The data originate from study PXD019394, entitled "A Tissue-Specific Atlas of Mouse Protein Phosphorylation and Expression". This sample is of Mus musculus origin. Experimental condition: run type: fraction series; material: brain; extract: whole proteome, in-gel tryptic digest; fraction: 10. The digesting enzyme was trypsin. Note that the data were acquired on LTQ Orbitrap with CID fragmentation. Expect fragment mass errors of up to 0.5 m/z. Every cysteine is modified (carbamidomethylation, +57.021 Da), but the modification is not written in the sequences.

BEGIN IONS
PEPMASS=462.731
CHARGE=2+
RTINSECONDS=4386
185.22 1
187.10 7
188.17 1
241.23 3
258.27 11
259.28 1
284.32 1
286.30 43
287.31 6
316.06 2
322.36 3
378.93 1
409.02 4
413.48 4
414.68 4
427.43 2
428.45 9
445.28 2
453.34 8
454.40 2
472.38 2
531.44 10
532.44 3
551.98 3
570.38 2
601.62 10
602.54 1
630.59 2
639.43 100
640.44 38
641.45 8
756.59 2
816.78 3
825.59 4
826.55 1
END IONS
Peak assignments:
* 322.36 = y2 +FR
* 453.34 = y3 +M
* 639.43 = y5 +SV
* 825.59 = y7 +DA
* 413.48 = y7++
* 286.30 = b3 +VDA
* 472.38 = b5 +SV
* 187.10 = a2
* 258.27 = a3
* 640.44 = y5 isotope
* 826.55 = y7 isotope
Sequence: VDASVMFR
Probability: 90%
Competing matches: none found
Mods: none
Taxon: Mus musculus
Neutral mass: 923.447 Da
Residues whose order the peaks leave open: D2-A3, S4-V5, F7-R8